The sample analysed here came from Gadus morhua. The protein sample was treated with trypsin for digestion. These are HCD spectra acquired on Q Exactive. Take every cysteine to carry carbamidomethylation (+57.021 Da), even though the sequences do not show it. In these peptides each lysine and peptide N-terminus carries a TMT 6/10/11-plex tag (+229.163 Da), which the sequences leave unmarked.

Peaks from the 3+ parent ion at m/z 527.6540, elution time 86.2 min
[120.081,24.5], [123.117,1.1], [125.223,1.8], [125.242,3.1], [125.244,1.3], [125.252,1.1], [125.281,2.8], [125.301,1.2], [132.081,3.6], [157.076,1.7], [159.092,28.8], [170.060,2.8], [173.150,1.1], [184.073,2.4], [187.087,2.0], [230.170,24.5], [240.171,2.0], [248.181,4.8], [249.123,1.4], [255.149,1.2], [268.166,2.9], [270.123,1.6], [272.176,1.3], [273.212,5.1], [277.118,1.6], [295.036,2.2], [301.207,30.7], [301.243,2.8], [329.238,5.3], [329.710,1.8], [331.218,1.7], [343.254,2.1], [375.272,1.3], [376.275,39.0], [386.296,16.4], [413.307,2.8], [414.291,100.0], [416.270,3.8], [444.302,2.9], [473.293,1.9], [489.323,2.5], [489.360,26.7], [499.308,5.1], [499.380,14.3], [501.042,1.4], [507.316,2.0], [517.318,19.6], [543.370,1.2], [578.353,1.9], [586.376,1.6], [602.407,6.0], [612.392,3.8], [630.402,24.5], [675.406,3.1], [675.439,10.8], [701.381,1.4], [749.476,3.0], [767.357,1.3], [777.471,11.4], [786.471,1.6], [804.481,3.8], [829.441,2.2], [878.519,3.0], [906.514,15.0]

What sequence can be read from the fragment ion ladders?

With a charge of 3+, the precursor at m/z 527.6540 amounts to 1579.940 Da as a neutral molecule.

y ladder (C-terminus first), start = water + proton (19.018):
y1 376.275: +357.257 = K(+229.16)
y2 489.360: +113.085 = L/I
y3 675.439: +186.079 = W
y4 804.481: +129.042 = E
Difference between MH+ and the last y ion: 776.47 = a stretch of undetermined residues

b-ion series, N-terminus onward, starting at 1.007 (a proton):
b1 329.238: +328.231 = V with the terminal +229.16
b2 416.270: +87.032 = S
b3 517.318: +101.048 = T
b4 630.402: +113.084 = L/I
b5 777.471: +147.069 = F
b6 906.514: +129.043 = E
Taking water and the last b ion from MH+ leaves 656.42 = a stretch of undetermined residues

The spectrum is assigned to VSTLFEWLK, calculated mass 1579.938 Da. Caveat: nothing in these steps tells L from I.

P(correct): 0.99
Peak assignments: imm(F) at 120.081 | imm(W) at 159.092 | tag ion at 230.170 | internal FE-CO at 249.123 | internal FE at 277.118 | a1 at 301.243 | b1 at 329.238 | y3-NH3²⁺ at 329.710 | y1 at 376.275 | b2 at 416.270 | a3 at 489.323 | y2 at 489.360 | b3-H2O at 499.308 | b3 at 517.318 | a4 at 602.407 | b4-H2O at 612.392 | b4 at 630.402 | y3 at 675.439 | a5 at 749.476 | b5 at 777.471 | y4-H2O at 786.471 | y4 at 804.481 | a6 at 878.519 | b6 at 906.514